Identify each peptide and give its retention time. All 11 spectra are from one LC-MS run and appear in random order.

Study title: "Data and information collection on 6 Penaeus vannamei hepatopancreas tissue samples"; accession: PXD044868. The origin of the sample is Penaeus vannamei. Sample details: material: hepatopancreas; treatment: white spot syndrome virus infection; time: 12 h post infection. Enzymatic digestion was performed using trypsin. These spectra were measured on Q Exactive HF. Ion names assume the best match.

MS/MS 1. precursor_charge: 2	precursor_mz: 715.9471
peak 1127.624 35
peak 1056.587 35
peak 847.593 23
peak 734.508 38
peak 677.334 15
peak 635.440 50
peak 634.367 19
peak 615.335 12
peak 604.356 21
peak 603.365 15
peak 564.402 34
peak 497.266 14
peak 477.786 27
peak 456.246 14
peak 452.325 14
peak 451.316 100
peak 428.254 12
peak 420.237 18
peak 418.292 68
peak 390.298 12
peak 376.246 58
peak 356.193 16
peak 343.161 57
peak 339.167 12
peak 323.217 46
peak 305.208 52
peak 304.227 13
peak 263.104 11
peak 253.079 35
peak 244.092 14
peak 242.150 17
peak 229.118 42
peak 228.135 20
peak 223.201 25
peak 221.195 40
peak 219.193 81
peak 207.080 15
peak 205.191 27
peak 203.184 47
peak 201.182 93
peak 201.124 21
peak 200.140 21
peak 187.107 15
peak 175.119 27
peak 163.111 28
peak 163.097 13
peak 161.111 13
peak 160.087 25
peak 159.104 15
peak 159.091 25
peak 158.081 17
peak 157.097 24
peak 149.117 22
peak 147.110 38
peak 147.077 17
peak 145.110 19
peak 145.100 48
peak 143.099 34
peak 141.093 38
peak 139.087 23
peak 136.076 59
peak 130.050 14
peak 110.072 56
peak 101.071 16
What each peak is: 451.316: y1 +K[+304.2054], 564.402: y2 +L, 635.440: y3 +A, 734.508: y4 +V, 847.593: y5 +L, 229.118: b2 +VE, 343.161: b3 +N, 456.246: b4 +L, 201.124: a2, 428.254: a4, 101.071: imm Q
Ranked matches:
1. VENLQLVALK[+304.2054] | 0.99
Recorded at 42.3 min

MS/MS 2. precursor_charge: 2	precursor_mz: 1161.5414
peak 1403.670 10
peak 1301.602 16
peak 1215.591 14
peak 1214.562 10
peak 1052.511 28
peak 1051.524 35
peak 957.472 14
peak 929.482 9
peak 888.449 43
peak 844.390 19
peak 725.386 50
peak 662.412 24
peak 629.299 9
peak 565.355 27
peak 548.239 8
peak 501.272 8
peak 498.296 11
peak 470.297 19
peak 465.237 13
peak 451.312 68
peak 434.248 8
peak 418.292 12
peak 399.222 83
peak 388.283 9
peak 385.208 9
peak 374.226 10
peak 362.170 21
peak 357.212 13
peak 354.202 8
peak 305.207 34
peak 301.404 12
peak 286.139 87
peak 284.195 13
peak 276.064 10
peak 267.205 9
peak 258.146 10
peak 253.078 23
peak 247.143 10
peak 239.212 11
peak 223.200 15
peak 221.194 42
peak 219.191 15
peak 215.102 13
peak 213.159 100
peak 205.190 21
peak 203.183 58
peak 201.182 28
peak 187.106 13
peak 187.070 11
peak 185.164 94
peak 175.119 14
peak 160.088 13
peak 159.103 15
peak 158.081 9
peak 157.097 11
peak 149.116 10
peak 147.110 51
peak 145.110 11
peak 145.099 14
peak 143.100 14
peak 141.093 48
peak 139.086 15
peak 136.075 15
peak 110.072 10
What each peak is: 451.312: y1 +K[+304.2054], 565.355: y2 +N, 725.386: y3 +C[+57.0215], 888.449: y4 +Y, 1051.524: y5 +Y, 1214.562: y6 +Y, 1301.602: y7 +S, 213.159: b2 +LV, 284.195: b3 +A, 399.222: b4 +D, 498.296: b5 +V, 185.164: a2, 470.297: a5, 286.139: internal-VAD, 362.170: internal-DVF, 385.208: internal-VADV, 136.075: imm Y
Ranked matches:
1. LVADVFDC[+57.0215]TSYYYC[+57.0215]NK[+304.2054] | 0.99
Recorded at 47.0 min

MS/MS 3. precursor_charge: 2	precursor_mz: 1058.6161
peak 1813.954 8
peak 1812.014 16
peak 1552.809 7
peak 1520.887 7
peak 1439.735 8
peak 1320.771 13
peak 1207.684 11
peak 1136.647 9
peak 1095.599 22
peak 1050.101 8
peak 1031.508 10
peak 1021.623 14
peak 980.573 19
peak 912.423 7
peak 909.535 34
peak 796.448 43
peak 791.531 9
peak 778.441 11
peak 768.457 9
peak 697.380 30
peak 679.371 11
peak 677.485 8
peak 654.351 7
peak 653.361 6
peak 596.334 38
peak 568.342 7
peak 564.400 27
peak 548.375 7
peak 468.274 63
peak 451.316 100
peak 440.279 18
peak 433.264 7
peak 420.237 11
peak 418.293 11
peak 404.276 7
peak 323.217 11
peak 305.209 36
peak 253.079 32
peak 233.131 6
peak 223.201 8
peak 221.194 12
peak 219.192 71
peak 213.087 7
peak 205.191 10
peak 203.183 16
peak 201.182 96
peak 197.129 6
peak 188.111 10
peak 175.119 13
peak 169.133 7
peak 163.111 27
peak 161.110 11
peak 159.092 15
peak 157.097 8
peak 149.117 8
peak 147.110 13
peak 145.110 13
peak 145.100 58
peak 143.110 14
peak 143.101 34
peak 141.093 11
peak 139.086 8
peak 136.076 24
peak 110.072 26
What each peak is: 451.316: y1 +K[+304.2054], 564.400: y2 +L, 677.485: y3 +L, 791.531: y4 +N, 1021.623: y6 +TE, 1136.647: y7 +D, 1207.684: y8 +A, 1320.771: y9 +L, 1520.887: y11 +TV, 468.274: b1 +[+304.2054]-Y, 596.334: b2 +Q, 697.380: b3 +T, 796.448: b4 +V, 909.535: b5 +L, 980.573: b6 +A, 1095.599: b7 +D, 1439.735: b10 +TEN, 1552.809: b11 +L, 679.371: b3-18, 778.441: b4-18, 440.279: a1, 568.342: a2, 768.457: a4, 1050.101: precursor-17(2+), 136.076: imm Y
Ranked matches:
1. [+304.2054]-YQTVLADTENLLK[+304.2054] | 0.99
Recorded at 54.5 min

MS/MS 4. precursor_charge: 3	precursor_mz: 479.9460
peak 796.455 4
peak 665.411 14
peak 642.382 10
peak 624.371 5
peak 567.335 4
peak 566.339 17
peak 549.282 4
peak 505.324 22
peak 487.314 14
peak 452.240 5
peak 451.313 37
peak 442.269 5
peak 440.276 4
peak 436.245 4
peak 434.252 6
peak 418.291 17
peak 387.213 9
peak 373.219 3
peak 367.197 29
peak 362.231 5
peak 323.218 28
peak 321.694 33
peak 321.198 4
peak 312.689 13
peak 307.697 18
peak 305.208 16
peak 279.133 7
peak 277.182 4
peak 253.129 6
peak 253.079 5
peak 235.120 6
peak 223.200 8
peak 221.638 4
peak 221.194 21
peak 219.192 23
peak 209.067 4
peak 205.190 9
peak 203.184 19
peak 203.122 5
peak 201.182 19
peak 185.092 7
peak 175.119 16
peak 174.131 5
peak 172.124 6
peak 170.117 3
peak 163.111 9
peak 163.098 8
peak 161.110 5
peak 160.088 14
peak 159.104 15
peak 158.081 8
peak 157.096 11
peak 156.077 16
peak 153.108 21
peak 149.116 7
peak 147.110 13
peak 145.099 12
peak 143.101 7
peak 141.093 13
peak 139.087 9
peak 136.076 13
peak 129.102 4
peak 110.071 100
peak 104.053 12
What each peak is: 451.313: y1 +K[+304.2054], 566.339: y2 +D, 665.411: y3 +V, 418.291: b1 +[+304.2054]-L, 505.324: b2 +S, 642.382: b3 +H, 321.694: b3(2+), 387.213: b4(2+) +M, 487.314: b2-18, 624.371: b3-18, 312.689: b3-18(2+), 104.053: imm M, 110.071: imm H, 305.208: intact tag
Ranked matches:
1. [+304.2054]-LSHMVDK[+304.2054] | 0.99
Recorded at 29.1 min

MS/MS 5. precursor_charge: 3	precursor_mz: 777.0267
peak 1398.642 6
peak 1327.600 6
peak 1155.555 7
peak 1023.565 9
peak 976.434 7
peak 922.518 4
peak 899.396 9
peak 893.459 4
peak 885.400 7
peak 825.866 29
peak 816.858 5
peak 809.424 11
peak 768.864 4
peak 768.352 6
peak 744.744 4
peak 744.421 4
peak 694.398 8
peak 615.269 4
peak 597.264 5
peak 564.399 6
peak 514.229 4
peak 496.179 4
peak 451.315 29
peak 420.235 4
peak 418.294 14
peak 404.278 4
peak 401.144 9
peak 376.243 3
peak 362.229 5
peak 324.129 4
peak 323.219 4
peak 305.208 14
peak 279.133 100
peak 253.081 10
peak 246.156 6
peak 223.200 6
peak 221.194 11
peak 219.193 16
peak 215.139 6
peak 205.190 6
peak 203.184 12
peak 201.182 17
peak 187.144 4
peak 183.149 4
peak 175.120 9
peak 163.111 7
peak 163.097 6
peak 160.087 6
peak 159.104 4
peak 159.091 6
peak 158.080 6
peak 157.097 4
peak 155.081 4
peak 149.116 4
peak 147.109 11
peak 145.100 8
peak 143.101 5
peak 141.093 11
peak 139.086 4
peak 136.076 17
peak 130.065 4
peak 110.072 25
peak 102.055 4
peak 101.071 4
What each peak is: 279.133: y2 +PY, 362.229: b1 +[+304.2054]-G, 893.459: b8, 1155.555: b10 +FD, 1327.600: b12 +GD, 1398.642: b13 +A, 768.352: b14(2+) +H, 825.866: b15(2+) +D, 899.396: b16(2+) +F, 976.434: b18(2+) +PG, 816.858: b15-18(2+), 324.129: internal-DAH, 110.072: imm H, 136.076: imm Y
Ranked matches:
1. [+304.2054]-GTGSGGTAFDGDAHDFPGVPY | 0.99
Recorded at 45.2 min

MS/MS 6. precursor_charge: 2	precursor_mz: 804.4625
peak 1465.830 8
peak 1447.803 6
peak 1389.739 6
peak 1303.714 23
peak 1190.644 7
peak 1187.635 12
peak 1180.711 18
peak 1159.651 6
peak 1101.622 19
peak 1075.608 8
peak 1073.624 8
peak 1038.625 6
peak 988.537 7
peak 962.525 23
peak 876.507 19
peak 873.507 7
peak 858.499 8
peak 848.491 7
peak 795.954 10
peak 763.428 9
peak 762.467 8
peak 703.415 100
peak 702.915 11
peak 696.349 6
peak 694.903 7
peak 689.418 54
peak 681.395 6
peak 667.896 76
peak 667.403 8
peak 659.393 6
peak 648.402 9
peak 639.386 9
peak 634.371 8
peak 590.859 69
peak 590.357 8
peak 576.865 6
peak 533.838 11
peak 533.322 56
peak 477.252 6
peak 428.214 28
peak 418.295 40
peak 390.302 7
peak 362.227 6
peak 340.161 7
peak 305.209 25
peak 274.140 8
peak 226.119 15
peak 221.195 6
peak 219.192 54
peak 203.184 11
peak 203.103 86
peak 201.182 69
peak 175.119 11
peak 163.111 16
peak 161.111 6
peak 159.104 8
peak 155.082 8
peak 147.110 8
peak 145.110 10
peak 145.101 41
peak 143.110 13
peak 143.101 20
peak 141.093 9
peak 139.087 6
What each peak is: 203.103: y2 +PS, 274.140: y3 +A, 428.214: y5 +PG, 1075.608: y8 +TK[+304.2054]N, 1190.644: y9 +D, 418.295: b1 +[+304.2054]-L, 533.322: b2 +D, 634.371: b3 +T, 1180.711: b5 +K[+304.2054]N, 590.859: b5(2+), 639.386: b6(2+) +P, 667.896: b7(2+) +G, 703.415: b8(2+) +A, 694.903: b8-17(2+), 390.302: a1, 795.954: precursor-17(2+), 155.082: internal-PG, 226.119: internal-PGA, 340.161: internal-NPGA, 648.402: internal-TK[+304.2054]N, 763.428: internal-DTK[+304.2054]N
Ranked matches:
1. [+304.2054]-LDTK[+304.2054]NPGAPS | 0.99
Recorded at 25.2 min

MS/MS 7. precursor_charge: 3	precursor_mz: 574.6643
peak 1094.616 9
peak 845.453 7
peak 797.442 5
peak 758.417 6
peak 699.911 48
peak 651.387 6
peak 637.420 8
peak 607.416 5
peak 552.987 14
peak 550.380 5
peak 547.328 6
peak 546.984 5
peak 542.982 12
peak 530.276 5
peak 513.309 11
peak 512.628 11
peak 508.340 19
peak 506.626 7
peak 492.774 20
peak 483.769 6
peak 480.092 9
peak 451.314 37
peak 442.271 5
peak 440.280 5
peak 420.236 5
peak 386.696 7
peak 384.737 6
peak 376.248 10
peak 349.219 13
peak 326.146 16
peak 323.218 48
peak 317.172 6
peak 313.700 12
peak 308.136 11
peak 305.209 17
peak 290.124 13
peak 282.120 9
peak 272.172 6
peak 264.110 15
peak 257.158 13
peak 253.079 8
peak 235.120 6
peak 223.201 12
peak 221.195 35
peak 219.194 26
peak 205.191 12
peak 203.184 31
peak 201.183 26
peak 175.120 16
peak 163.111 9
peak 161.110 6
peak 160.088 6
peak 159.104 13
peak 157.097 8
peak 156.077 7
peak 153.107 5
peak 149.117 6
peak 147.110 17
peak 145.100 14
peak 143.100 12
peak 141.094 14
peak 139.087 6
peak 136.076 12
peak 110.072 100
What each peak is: 451.314: y1 +K[+304.2054], 508.340: y2 +G, 376.248: b1 +[+304.2054]-A, 513.309: b2 +H, 257.158: b2(2+), 313.700: b3(2+) +L, 349.219: b4(2+) +A, 384.737: b5(2+) +A, 492.774: b7(2+) +TD, 483.769: b7-18(2+), 110.072: imm H
Ranked matches:
1. [+304.2054]-AHLAATDMVGK[+304.2054] | 0.99
Recorded at 30.1 min

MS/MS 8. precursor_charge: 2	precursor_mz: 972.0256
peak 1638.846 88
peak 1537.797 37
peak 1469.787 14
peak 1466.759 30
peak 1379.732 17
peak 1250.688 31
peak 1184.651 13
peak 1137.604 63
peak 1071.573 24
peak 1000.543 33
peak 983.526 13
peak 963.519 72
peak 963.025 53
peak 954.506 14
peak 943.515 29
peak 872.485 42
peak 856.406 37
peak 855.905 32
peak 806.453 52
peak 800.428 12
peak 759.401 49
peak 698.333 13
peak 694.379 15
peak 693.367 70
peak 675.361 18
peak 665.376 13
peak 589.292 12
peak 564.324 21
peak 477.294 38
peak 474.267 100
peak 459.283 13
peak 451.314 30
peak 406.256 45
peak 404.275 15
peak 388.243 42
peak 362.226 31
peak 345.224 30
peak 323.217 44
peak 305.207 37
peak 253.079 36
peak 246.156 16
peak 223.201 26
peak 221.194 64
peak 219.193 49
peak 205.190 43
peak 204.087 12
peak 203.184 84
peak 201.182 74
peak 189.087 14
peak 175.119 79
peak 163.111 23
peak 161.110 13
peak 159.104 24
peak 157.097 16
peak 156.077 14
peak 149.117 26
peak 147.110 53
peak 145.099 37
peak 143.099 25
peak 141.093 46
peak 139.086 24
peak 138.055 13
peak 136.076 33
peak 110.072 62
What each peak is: 175.119: y1 +R, 246.156: y2 +A, 345.224: y3 +V, 474.267: y4 +E, 589.292: y5 +D, 759.401: y7 +GL, 872.485: y8 +L, 1000.543: y9 +Q, 1137.604: y10 +H, 1250.688: y11 +I, 1379.732: y12 +E, 1466.759: y13 +S, 1537.797: y14 +A, 406.256: b1 +[+304.2054]-T, 477.294: b2 +A, 564.324: b3 +S, 693.367: b4 +E, 806.453: b5 +I, 943.515: b6 +H, 1071.573: b7 +Q, 1184.651: b8 +L, 1469.787: b11 +GLD, 983.526: y9-17, 459.283: b2-18, 675.361: b4-18, 665.376: a4, 963.025: precursor-18(2+), 963.519: precursor-17(2+), 110.072: imm H
Ranked matches:
1. [+304.2054]-TASEIHQLGLDEVAR | 0.99
Recorded at 38.9 min

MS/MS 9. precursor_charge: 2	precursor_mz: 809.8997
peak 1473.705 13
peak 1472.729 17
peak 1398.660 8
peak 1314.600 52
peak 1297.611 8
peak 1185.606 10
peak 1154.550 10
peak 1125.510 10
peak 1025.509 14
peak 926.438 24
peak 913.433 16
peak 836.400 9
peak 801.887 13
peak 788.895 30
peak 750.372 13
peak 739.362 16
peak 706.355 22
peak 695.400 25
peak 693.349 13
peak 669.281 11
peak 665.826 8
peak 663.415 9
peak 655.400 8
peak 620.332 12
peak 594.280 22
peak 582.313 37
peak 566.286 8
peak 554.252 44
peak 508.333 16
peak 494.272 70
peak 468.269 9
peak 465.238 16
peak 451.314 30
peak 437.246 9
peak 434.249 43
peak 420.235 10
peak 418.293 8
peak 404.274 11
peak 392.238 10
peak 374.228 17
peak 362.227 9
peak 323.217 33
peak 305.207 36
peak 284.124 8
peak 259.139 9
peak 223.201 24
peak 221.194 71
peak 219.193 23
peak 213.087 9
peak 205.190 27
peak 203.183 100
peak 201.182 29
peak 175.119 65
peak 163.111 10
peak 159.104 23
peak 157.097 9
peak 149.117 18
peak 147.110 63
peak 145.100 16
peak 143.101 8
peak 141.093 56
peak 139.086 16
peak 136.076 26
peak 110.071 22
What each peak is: 175.119: y1 +R, 494.272: y4 +AFT, 706.355: y6 +PD, 926.438: y8 +GY, 1025.509: y9 +V, 1154.550: y10 +E, 465.238: b1 +[+304.2054]-C[+57.0215], 594.280: b2 +E, 693.349: b3 +V, 750.372: b4 +G, 913.433: b5 +Y, 1125.510: b7 +PD, 259.139: y2-17, 437.246: a1, 566.286: a2, 284.124: internal-PDA, 136.076: imm Y
Ranked matches:
1. [+304.2054]-C[+57.0215]EVGYPDAFTR | 0.99
Recorded at 35.9 min

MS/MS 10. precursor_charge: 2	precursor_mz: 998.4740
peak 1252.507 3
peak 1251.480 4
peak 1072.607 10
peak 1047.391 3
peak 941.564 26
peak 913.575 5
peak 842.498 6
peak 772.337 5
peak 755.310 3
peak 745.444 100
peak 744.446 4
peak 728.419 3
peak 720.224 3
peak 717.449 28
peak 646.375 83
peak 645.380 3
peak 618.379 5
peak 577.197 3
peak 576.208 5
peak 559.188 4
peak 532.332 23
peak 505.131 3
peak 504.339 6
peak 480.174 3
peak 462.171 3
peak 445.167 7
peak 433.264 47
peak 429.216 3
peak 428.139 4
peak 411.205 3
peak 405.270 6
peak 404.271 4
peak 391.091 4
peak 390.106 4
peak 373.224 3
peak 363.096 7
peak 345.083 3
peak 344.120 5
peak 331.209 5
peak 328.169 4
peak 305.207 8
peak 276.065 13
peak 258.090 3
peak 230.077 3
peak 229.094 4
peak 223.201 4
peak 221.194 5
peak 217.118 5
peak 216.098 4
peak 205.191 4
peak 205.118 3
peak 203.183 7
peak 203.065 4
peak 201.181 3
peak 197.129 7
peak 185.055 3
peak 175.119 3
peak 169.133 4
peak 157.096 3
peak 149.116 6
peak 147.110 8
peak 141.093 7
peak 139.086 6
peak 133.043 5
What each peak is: 205.118: y2 +SV, 480.174: y4 +C[+57.0215]D, 1251.480: y11, 433.264: b1 +[+304.2054]-Q, 532.332: b2 +V, 646.375: b3 +N, 745.444: b4 +V, 842.498: b5 +P, 941.564: b6 +V, 1072.607: b7 +M, 462.171: y4-18, 577.197: y5-18, 728.419: b4-17, 405.270: a1, 504.339: a2, 618.379: a3, 717.449: a4, 913.575: a6, 169.133: internal-VP-28, 185.055: internal-DS-18, 197.129: internal-VP, 203.065: internal-DS, 216.098: internal-TN, 230.077: internal-ND, 276.065: internal-DC[+57.0215], 328.169: internal-PVM, 344.120: internal-NND, 345.083: internal-C[+57.0215]DS-18, 363.096: internal-C[+57.0215]DS, 390.106: internal-NDC[+57.0215], 391.091: internal-DC[+57.0215]D, 429.216: internal-PVMT, 445.167: internal-TNND, 505.131: internal-NDC[+57.0215]D, 133.043: imm C(cam)
Ranked matches:
1. [+304.2054]-QVNVPVMTNNDC[+57.0215]DSV | 0.99
Recorded at 39.7 min

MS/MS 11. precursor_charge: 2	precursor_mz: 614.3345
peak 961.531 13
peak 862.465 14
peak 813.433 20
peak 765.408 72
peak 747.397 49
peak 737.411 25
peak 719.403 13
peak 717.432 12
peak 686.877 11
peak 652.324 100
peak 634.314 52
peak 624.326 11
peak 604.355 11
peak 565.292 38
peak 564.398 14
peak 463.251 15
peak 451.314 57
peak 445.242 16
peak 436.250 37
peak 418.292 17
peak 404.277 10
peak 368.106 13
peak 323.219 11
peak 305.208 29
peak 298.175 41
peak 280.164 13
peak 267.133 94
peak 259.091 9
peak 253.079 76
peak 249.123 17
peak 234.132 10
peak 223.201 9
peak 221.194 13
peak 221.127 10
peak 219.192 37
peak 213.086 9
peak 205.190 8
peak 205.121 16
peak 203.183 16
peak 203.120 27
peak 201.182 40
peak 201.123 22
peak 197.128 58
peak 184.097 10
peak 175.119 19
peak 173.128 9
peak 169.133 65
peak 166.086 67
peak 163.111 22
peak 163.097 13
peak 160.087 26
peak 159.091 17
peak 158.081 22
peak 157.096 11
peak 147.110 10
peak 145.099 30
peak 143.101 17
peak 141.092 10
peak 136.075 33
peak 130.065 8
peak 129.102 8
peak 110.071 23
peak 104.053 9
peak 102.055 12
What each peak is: 166.086: y1 +F, 267.133: y2 +T, 463.251: y4 +PV, 436.250: b1 +[+304.2054]-M, 565.292: b2 +E, 652.324: b3 +S, 765.408: b4 +I, 862.465: b5 +P, 961.531: b6 +V, 249.123: y2-18, 445.242: y4-18, 634.314: b3-18, 747.397: b4-18, 624.326: a3, 737.411: a4, 280.164: internal-SIP-18, 298.175: internal-SIP, 102.055: imm E, 104.053: imm M
Ranked matches:
1. [+304.2054]-MESIPVTF | 0.99
Recorded at 53.5 min